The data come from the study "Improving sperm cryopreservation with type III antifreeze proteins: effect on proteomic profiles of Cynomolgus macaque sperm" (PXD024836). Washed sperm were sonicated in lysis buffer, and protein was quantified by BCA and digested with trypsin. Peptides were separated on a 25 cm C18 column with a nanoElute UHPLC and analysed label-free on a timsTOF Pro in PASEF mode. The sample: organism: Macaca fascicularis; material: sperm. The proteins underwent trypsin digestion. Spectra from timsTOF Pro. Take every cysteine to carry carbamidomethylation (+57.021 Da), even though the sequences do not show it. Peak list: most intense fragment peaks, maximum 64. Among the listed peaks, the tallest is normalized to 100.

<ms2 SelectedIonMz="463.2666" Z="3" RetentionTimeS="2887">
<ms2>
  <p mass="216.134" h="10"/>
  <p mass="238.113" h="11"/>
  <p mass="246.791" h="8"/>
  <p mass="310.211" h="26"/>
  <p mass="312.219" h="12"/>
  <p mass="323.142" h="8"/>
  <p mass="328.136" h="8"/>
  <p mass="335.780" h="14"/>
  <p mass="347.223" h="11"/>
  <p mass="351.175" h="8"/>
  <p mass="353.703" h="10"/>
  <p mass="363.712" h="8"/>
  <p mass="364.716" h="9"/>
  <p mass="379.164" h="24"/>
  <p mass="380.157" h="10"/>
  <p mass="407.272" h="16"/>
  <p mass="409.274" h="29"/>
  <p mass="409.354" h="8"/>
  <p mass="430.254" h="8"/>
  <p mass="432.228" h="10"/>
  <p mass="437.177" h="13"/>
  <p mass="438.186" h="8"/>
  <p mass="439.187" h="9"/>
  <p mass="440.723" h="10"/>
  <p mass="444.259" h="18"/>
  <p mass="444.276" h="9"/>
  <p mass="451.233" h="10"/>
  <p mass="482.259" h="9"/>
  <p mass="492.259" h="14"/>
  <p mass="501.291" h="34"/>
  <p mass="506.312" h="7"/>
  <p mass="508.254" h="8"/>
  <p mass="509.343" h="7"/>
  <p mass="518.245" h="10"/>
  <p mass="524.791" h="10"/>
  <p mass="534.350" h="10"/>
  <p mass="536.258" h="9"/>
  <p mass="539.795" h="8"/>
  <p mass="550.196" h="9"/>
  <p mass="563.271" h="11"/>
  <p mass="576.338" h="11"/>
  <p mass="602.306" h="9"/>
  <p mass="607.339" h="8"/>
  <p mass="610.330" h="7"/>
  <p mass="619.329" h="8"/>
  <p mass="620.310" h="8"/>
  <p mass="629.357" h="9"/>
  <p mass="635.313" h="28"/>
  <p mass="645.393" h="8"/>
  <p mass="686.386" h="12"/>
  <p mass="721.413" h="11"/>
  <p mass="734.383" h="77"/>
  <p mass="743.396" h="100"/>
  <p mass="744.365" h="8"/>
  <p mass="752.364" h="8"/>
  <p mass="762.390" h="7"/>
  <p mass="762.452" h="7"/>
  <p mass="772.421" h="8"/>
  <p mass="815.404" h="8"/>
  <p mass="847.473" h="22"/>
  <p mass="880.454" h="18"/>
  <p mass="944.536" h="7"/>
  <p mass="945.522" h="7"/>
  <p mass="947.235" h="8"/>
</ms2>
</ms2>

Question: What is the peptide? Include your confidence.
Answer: PIVVVHGGGAGPISK
Confidence in the match: 0.99

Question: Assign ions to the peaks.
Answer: 216.134 [y2-H2O], 310.211 [b3], 347.223 [y3], 351.175 [internal-VHGG], 409.274 [b4], 432.228 [y10-NH3^2], 440.723 [y10^2], 444.259 [b10^2], 444.276 [y4], 501.291 [y5], 539.795 [y12^2], 629.357 [y7], 645.393 [b6], 686.386 [y8], 743.396 [y9], 880.454 [y10], 944.536 [b11]